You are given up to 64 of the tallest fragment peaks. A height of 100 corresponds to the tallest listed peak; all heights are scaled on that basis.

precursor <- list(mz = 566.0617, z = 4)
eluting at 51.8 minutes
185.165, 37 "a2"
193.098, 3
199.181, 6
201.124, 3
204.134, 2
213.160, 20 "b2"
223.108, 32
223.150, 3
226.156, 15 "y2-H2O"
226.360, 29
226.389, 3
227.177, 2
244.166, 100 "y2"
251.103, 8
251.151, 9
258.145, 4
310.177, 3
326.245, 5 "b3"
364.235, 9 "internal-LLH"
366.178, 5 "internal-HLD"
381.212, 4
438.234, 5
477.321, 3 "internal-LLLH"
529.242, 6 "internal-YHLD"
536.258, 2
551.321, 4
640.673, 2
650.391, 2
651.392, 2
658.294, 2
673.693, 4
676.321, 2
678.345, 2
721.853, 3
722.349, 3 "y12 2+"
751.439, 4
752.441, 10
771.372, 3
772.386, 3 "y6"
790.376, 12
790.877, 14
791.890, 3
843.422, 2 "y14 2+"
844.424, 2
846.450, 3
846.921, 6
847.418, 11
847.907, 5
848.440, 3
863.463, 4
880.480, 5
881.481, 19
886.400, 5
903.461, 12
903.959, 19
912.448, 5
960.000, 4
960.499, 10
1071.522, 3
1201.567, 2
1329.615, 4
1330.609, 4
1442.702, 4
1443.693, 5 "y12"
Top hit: VLLLHLEEGKDLEYHLDPK (prob. 0.90)
Modifications: none
Theoretical neutral mass: 2260.2103 Da
Precursor mass error: +3.3 ppm
Bond coverage: 6 of 18
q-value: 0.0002
Protein's organism: Homo sapiens
Precursor neutral mass: 2260.218 Da
Order not fixed by the main ion series: V1-L2, L4-H5, L6-E7, E8-E13, Y14-D17, P18-K19
Probably co-isolated: SYETVLSFGK (2+), giving 204.134 -> y2, 251.103 -> b2, 438.234 -> y4, 551.321 -> y5, 650.391 -> y6, 751.439 -> y7, 880.480 -> y8

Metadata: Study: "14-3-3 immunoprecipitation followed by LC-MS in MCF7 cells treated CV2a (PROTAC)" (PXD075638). The biological source of the sample is Homo sapiens. The proteins had been digested by trypsin. Tandem mass spectra were obtained on Orbitrap Exploris 480 by means of HCD fragmentation.